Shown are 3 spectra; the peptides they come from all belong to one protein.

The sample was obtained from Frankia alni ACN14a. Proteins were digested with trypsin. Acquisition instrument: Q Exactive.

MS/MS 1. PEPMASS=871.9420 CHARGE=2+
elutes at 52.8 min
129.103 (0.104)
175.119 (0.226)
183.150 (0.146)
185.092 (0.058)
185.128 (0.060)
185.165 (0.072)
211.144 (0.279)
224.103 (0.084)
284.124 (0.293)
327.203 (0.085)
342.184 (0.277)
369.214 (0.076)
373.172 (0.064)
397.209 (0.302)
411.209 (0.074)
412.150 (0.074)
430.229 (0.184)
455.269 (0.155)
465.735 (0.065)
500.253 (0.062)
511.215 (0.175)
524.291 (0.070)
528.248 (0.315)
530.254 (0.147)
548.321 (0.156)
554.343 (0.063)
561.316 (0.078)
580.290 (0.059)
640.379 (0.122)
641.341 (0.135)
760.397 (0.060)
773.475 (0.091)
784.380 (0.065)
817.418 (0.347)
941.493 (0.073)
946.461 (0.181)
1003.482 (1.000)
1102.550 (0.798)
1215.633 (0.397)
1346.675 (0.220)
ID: DAPLMIVGEGTNEIQR
Estimated confidence: 99%
Other candidates: none
Fragment ions: y1 at 175.119, int(PL-CO) at 183.150, int(PL) at 211.144, b3 at 284.124, int(PLM) at 342.184, a4 at 369.214, b4 at 397.209, int(PLMI) at 455.269, a5 at 500.253, b5 at 528.248, y6 at 760.397, y7 at 817.418, y8 at 946.461, y9 at 1003.482, y10 at 1102.550, y11 at 1215.633, y12 at 1346.675

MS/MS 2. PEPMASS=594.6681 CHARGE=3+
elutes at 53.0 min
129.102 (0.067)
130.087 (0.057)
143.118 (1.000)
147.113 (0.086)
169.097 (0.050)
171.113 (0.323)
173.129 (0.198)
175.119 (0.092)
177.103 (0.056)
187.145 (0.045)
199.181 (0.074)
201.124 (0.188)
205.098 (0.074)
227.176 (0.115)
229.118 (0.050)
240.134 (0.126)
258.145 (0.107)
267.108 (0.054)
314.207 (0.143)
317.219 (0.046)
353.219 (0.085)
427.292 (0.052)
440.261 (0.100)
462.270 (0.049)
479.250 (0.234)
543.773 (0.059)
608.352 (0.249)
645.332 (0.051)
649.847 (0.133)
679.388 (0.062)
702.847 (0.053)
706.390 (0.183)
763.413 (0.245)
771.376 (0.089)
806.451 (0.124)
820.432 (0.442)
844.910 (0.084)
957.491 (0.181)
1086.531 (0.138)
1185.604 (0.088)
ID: GISILLVEHGPGFTVSR
Estimated confidence: 99%
Other candidates: none
Fragment ions: a2 at 143.118, b2 at 171.113, int(IS-CO) at 173.129, y1 at 175.119, int(GF-CO) at 177.103, int(IL-CO) at 199.181, int(IS) at 201.124, int(GF) at 205.098, int(IL) at 227.176, int(VE) at 229.118, b3-H2O at 240.134, b3 at 258.145, int(EH) at 267.108, int(ISI) at 314.207, b4-H2O at 353.219, int(ISIL) at 427.292, y4 at 462.270, y9(2+) at 479.250, y10(2+) at 543.773, y12(2+) at 649.847, y13(2+) at 706.390, y7 at 763.413, y15(2+) at 806.451, y8 at 820.432, y9 at 957.491, y10 at 1086.531, y11 at 1185.604

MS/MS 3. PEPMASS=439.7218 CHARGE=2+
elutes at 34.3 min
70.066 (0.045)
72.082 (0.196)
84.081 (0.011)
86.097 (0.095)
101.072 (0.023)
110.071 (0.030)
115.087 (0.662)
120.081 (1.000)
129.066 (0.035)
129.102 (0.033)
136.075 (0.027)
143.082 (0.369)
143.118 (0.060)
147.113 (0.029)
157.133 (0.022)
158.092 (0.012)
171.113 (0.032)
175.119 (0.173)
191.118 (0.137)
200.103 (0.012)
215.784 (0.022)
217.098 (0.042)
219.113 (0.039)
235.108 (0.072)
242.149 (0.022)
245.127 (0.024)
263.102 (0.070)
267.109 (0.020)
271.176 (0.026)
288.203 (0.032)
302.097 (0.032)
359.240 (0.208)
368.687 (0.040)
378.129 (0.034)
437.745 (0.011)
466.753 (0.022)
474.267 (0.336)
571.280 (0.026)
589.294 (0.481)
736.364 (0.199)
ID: AAFDDALR
Estimated confidence: 99%
Other candidates: none
Fragment ions: imm(L/I) at 86.097, a2 at 115.087, imm(F) at 120.081, b2 at 143.082, y1-NH3 at 158.092, y1 at 175.119, int(AF-CO) at 191.118, int(AF) at 219.113, int(FD-CO) at 235.108, int(FD) at 263.102, y2-NH3 at 271.176, y2 at 288.203, int(DDA) at 302.097, y3 at 359.240, y6(2+) at 368.687, int(FDD) at 378.129, y4 at 474.267, y5-H2O at 571.280, y5 at 589.294, y6 at 736.364

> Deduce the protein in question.
Acyl-CoA dehydrogenase (FRAAL3416, Q0RK98).

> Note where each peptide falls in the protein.
GISILLVEHGPGFTVSR (184-200), AAFDDALR (260-267), DAPLMIVGEGTNEIQR (359-374).

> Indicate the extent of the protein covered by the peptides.
Coverage 11% (41/389 residues).